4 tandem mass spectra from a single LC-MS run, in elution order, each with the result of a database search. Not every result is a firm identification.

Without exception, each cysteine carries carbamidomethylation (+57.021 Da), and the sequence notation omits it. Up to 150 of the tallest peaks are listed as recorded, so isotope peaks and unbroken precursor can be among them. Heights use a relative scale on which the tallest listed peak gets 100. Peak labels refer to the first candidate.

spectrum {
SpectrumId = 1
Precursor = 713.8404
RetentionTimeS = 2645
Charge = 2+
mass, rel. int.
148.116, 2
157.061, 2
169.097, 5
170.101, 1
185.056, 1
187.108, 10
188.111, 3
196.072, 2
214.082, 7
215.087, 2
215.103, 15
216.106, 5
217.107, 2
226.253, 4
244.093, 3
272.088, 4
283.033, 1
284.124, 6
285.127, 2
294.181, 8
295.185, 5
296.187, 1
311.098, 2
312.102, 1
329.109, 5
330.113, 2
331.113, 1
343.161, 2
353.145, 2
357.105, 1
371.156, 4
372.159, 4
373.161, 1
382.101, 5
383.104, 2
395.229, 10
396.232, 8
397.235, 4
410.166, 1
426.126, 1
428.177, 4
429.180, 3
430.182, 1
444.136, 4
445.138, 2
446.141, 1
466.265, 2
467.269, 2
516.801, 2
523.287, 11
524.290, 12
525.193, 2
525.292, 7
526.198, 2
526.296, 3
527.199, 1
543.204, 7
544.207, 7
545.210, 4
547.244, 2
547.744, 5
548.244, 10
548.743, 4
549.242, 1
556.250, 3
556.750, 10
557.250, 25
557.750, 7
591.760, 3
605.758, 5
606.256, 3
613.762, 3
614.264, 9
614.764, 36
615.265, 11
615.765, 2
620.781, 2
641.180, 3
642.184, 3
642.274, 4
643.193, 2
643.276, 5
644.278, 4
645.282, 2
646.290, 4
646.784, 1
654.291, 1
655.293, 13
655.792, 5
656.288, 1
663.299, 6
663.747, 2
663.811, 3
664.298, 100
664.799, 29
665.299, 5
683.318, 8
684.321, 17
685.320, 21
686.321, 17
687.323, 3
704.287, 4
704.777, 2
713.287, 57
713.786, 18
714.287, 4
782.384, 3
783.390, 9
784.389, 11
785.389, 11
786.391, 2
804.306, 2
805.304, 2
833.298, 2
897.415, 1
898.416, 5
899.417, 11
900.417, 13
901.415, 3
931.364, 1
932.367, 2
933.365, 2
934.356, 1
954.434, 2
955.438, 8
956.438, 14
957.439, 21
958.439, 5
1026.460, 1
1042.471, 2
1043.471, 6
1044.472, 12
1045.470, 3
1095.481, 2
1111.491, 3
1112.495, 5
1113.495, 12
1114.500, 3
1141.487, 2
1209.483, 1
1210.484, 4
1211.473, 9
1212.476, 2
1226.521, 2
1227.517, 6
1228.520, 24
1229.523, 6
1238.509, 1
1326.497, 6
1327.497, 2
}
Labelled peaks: y4+ (556.250), y6+ (783.390), b2+ (169.097), b6+ (547.244), y11-H2O++ (620.781), b2+ M+1 (170.101)
Candidate: APSFSGPLNLS[Phospho]TR
Conf.: 25%
Other possibilities: APSFSGPLNLST[Phospho]R (15%); APSFS[Phospho]GPLNLSTR (5%)
The peaks do not settle the modification site.

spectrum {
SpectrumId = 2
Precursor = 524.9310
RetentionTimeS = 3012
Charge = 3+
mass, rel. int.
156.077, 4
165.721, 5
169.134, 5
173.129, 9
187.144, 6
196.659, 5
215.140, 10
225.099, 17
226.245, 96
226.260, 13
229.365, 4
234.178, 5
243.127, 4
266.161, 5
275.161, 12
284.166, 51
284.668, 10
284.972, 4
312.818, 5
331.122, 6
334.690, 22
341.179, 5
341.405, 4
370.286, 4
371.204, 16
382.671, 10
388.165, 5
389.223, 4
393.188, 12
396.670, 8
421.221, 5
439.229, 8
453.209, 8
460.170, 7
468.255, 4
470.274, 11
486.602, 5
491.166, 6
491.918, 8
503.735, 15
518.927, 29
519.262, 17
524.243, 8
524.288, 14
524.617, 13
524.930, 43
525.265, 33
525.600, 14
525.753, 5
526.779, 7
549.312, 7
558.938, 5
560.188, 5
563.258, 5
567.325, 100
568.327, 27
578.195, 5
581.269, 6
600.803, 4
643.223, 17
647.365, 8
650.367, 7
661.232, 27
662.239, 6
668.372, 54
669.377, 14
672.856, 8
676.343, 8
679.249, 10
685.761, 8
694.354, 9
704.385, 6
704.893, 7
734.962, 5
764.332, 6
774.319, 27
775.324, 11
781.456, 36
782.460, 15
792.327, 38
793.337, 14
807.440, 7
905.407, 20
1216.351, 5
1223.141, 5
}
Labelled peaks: y2+ (284.166), y3+ (371.204), y4+ (470.274), y5+ (567.325), y6+ (668.372), y6++ (334.690), y7+ (781.456), b2+ (225.099), b4+ (491.166), b5+ (578.195), b6+ (679.249), b7+ (792.327), b7++ (396.670), b8+ (905.407), b8++ (453.209), b9++ (503.735), y2-H2O+ (266.161), y5-H2O+ (549.312), y5-H2O++ (275.161), y6-H2O+ (650.367), b4-H3PO4+ (393.188), b5-H2O+ (560.188), b6-H3PO4+ (581.269), b6-H2O+ (661.232), b6-H2O++ (331.122), b7-H3PO4+ (694.354), b7-H2O+ (774.319), b8-H3PO4+ (807.440), a7+ (764.332), p-H2O+++ (518.927), p+++ (524.930), int. TI-CO (187.144), int. TI (215.140), int. PVSH (421.221), p-H2O+++ M+1 (519.262), p+++ M+1 (525.265), p+++ M+2 (525.600), y5+ M+1 (568.327), b6-H2O+ M+1 (662.239), y6+ M+1 (669.377), b7-H2O+ M+1 (775.324), y7+ M+1 (782.460), b7+ M+1 (793.337)
Candidate: SHS[Phospho]VSTILTPVSHK
Conf.: 90%
Other possibilities: none in contention
Monoisotopic mass: 1571.7709 Da
Precursor error: +0.2 ppm
Stretches of unproven order: S1-H2, S3-V4, H13-K14

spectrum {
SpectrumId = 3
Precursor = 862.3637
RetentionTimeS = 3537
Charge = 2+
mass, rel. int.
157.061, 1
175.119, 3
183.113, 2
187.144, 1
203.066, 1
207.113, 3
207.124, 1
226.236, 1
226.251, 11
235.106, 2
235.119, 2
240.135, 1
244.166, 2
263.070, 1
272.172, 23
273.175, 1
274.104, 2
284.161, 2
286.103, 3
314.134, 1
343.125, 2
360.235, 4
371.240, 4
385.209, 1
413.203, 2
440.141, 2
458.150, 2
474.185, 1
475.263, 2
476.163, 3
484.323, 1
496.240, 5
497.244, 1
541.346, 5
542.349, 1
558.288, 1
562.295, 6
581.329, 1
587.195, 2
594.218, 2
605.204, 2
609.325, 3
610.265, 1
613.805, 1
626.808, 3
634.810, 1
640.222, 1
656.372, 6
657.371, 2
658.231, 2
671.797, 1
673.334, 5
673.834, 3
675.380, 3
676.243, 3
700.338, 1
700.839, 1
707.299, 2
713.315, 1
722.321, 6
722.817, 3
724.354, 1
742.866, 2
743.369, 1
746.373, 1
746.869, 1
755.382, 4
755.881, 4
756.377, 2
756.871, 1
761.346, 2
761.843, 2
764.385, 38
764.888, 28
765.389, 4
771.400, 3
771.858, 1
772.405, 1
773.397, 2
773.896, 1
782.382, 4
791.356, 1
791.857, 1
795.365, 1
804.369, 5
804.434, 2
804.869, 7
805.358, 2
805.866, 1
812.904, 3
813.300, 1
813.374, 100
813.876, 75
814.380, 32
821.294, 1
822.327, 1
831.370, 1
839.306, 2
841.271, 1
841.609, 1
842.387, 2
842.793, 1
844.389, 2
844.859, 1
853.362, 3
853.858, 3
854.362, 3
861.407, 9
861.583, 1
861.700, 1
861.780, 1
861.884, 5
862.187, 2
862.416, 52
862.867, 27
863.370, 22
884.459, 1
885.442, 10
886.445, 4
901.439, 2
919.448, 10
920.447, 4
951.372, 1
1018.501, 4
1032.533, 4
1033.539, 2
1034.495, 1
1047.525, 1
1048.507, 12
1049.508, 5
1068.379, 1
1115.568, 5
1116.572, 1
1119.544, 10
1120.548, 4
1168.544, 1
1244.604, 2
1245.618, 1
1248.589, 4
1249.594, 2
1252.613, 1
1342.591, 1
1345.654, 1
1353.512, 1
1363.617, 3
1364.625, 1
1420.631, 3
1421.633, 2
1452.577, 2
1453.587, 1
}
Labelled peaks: y3+ (360.235), y4+ (475.263), y5+ (562.295), y6+ (675.380), y8+ (919.448), y9+ (1032.533), y11+ (1342.591), y11++ (671.797), y12++ (722.321), y13++ (771.858), y8-H2O+ (901.439), y10-H3PO4+ (1115.568), y10-H3PO4++ (558.288), y11-H3PO4+ (1244.604), y12-H3PO4+ (1345.654), y12-H3PO4++ (673.334), y12-H2O++ (713.315), b2-H3PO4+ (183.113), b3-H3PO4+ (284.161), b4-H3PO4+ (413.203), b5-H3PO4+ (594.218), b6-H3PO4+ (707.299), b7-H3PO4+ (822.327), b8-H3PO4+ (951.372), p-H3PO4++ (813.374), p-H2O++ (853.362), int. SD (203.066), y12-H3PO4++ M+1 (673.834), y12++ M+1 (722.817), p-H3PO4++ M+1 (813.876), p-H3PO4++ M+2 (814.380), p-H2O++ M+1 (853.858), p-H2O++ M+2 (854.362), y8+ M+1 (920.447), y9+ M+1 (1033.539), y10-H3PO4+ M+1 (1116.572), y11-H3PO4+ M+1 (1245.618)
Candidate: T[Phospho]VTET[Phospho]IDEISDGRK
Conf.: 99%
Other possibilities: none in contention
Monoisotopic mass: 1722.7114 Da
Precursor error: +0.8 ppm
Stretches of unproven order: E4-T5, D7-E8, G12-K14

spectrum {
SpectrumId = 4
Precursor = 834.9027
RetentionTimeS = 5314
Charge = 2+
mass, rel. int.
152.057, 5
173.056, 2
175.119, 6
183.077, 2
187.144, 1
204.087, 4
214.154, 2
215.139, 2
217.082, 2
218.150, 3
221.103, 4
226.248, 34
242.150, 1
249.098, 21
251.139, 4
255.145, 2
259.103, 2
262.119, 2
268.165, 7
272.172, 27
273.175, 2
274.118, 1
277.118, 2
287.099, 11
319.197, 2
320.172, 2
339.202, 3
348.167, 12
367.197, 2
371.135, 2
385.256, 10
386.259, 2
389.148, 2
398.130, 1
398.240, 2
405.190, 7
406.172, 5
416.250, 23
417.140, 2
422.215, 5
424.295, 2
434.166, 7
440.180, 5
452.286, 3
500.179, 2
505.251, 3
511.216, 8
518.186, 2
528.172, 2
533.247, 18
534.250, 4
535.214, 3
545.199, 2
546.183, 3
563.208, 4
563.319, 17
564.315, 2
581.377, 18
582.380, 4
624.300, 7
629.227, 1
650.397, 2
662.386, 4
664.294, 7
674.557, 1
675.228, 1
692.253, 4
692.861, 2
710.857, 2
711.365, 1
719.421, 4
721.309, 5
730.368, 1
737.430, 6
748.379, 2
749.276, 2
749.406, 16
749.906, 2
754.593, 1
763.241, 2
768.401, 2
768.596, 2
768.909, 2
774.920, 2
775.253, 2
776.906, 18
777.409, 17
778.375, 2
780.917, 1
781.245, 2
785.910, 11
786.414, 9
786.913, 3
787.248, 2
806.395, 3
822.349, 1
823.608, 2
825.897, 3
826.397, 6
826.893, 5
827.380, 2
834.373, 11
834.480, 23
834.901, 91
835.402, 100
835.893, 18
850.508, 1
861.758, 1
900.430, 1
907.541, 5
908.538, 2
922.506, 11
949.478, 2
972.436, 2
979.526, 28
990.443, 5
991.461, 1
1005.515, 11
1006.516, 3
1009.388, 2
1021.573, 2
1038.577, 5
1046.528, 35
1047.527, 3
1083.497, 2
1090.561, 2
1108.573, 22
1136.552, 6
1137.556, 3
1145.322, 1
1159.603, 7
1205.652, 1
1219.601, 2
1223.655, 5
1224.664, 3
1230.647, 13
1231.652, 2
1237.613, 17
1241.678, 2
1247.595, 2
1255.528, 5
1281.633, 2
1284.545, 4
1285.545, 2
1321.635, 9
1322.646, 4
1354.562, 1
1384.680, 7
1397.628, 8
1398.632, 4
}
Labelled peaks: y1+ (175.119), y2+ (272.172), y3+ (385.256), y5+ (581.377), y6+ (748.379), y9+ (1005.515), y10+ (1136.552), y12+ (1321.635), y13++ (710.857), b2+ (249.098), b3+ (348.167), b4+ (405.190), b5+ (533.247), b6+ (664.294), b7+ (721.309), b12+ (1284.545), b13+ (1397.628), y2-NH3+ (255.145), y6-H3PO4+ (650.397), y6-H2O+ (730.368), y7-H3PO4+ (737.430), y8-H3PO4+ (850.508), y9-H3PO4+ (907.541), y10-H3PO4+ (1038.577), y11-NH3+ (1247.595), y11-NH3++ (624.300), y12-H3PO4+ (1223.655), b10-H3PO4+ (990.443), a2+ (221.103), a3+ (320.172), a5+ (505.251), p-H3PO4++ (785.910), p-H2O++ (825.897), p++ (834.901), int. HVGQ (422.215), y2+ M+1 (273.175), y3+ M+1 (386.259), b5+ M+1 (534.250), y5+ M+1 (582.380), y13++ M+1 (711.365), p-H3PO4++ M+1 (786.414), p-H3PO4++ M+2 (786.913), p-H2O++ M+1 (826.397), p-H2O++ M+2 (826.893), p++ M+1 (835.402), y9-H3PO4+ M+1 (908.538), y9+ M+1 (1006.516), y10+ M+1 (1137.556), y12-H3PO4+ M+1 (1224.664), b12+ M+1 (1285.545), y12+ M+1 (1322.646), b13+ M+1 (1398.632)
Candidate: [Gln->pyro-Glu]-QHVGQMGLSS[Phospho]PVLPR
Conf.: 95%
Other possibilities: none in contention
Monoisotopic mass: 1667.7855 Da
Precursor error: +3.2 ppm
Stretches of unproven order: Q1-H2, L8-S9, P11-V12

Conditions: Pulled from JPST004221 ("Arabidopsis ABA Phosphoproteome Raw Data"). The sample originates from Arabidopsis thaliana. Proteins were subjected to digestion with trypsin. The instrument was Q Exactive, and the fragmentation method was HCD.